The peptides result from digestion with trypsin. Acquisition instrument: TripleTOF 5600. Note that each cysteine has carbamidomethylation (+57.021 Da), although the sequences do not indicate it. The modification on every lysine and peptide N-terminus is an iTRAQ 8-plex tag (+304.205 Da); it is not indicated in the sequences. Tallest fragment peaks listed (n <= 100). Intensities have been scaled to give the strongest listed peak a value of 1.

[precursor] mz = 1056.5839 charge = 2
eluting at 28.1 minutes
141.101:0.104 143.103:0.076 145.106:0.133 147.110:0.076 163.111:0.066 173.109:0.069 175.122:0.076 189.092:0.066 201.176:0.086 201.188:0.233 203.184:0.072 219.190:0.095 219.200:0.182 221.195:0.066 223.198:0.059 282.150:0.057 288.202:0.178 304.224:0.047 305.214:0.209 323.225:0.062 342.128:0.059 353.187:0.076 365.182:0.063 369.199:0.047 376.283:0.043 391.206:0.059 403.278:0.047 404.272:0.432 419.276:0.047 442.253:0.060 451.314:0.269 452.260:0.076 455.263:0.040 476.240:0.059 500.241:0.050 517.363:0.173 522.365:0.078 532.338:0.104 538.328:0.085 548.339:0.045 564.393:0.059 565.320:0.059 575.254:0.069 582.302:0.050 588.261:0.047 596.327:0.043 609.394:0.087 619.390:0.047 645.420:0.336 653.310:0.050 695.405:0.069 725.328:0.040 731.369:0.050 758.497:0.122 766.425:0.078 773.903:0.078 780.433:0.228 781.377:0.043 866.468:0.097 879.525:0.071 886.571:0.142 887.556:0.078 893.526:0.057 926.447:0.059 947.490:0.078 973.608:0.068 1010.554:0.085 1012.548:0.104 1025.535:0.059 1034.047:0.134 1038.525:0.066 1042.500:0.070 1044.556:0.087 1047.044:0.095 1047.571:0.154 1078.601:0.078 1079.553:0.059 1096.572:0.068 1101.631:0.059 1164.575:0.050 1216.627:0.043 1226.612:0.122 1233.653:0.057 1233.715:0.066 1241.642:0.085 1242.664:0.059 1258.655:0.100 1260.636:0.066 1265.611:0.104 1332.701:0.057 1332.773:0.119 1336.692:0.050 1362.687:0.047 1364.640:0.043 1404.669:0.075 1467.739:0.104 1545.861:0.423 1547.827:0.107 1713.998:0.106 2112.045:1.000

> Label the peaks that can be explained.
mz,ion
305.214,intact tag
376.283,a1
451.314,y1
517.363,b2
609.394,y3
645.420,b3
758.497,b4
879.525,y6
886.571,b5
973.608,b6
1010.554,y7
1226.612,y9
1332.773,b9
1336.692,y10-H2O

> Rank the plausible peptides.
1. VIQLQSEMVGNASK - 99%

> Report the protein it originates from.
THAP4-like heme-binding domain-containing protein (Ahy_B08g091244, A0A444Y1S6), residues 109 to 122; the same sequence is also encoded elsewhere (other genes: 2).